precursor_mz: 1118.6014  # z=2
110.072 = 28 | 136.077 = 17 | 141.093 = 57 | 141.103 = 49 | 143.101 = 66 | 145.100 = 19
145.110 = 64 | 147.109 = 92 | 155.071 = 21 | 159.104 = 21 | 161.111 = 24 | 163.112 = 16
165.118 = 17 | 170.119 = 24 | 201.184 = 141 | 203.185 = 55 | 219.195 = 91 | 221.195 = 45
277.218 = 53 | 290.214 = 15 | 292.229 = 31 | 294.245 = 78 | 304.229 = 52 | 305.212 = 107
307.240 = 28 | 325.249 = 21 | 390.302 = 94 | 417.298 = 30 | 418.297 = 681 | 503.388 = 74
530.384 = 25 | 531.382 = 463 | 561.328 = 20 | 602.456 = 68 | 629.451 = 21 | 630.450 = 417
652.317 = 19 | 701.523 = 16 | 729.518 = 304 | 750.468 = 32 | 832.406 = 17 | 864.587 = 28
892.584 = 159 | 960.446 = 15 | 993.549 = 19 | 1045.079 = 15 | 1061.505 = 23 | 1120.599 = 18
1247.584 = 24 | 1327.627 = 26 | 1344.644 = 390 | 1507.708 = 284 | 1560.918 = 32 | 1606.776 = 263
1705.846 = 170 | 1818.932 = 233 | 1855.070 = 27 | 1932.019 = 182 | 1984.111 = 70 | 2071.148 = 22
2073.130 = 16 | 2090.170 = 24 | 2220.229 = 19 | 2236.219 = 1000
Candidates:
- (+304.21)-LLVVYPWTQRFFESF (prob. 0.99)
Error: -6.8 ppm; Explained intensity: 76%; Bonds covered: 13 of 14; Neutral mass: 2235.188 Da; Cleavage: one end was not made by the enzyme; Order not shown by the fragments: none
Marked peaks: 832.406 y6, 960.446 y7, 1061.505 y8, 1247.584 y9, 1344.644 y10, 1507.708 y11, 1606.776 y12, 1705.846 y13, 1818.932 y14, 418.297 b1, 531.382 b2, 630.450 b3, 729.518 b4, 892.584 b5, 1560.918 b10, 1855.070 b12, 1984.111 b13, 2071.148 b14, 1327.627 y10-NH3, 390.302 a1, 503.388 a2, 602.456 a3, 701.523 a4, 864.587 a5, 2236.219 p, 136.077 immonium Y, 305.212 intact tag

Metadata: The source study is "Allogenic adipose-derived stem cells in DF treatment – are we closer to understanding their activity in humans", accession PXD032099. Taxon: Homo sapiens. Sample conditions: material: wound scraping; clinical group: neuropathic diabetic foot ulcer. The enzyme used for digestion was trypsin. The instrument in this experiment was Q Exactive. Fragment m/z values are singly charged equivalents where a charge could be assigned, and as recorded otherwise.